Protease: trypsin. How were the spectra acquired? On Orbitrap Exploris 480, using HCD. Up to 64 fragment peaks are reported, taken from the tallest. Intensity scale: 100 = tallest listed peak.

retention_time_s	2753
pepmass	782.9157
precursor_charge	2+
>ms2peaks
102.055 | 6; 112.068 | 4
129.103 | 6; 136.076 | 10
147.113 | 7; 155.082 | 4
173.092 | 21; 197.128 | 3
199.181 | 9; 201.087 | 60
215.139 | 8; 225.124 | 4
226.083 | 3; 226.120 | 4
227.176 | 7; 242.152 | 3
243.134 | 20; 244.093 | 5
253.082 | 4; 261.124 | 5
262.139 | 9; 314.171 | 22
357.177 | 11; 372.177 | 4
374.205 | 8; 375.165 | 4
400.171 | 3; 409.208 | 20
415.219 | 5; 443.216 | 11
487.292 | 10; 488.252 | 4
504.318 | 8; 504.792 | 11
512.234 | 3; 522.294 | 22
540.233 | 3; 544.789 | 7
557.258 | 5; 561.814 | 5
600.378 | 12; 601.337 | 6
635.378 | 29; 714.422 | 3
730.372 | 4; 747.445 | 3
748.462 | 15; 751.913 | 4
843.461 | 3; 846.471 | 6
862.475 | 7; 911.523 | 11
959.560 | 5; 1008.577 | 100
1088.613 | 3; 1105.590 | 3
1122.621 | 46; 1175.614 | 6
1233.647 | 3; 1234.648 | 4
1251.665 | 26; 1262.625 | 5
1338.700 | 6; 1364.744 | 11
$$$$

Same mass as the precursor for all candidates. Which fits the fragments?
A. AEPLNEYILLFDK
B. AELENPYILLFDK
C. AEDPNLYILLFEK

B, i.e. AELENPYILLFDK. In terms of matched b and y ions, the counts are 9 for A, 17 for B and 3 for C.

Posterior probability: 99%
Ion assignments:
ion	m/z
y(8)	1008.577
b(2)	201.087
y(9)	1122.621
y(5)	635.378
y(10)	1251.665
b(3)	314.171
y(4)	522.294
a(2)	173.092
y(3)	409.208
int. EL	243.134
y(6)	748.462
int. PYILL	600.378
int. LEN	357.177
y(7)	911.523
y(8)²⁺	504.792
b(4)	443.216
y(11)	1364.744
int. PYIL	487.292
imm Y	136.076
y(2)	262.139
int. IL-CO	199.181
int. EL-CO	215.139
int. PYI	374.205
int. IL	227.176
y(1)	147.113
imm E	102.055
y(1)-H2O	129.103
a(4)	415.219
int. EN	244.093
y(9)²⁺	561.814
b(5)	557.258
int. PY	261.124
int. EL-H2O	225.124
int. NPYI	488.252
int. ELE	372.177
int. NPY	375.165
y(10)-NH3	1234.648
int. EN-H2O	226.083
int. PYILLF	747.445
y(10)-H2O	1233.647
b(5)-NH3	540.233
y(9)-NH3	1105.590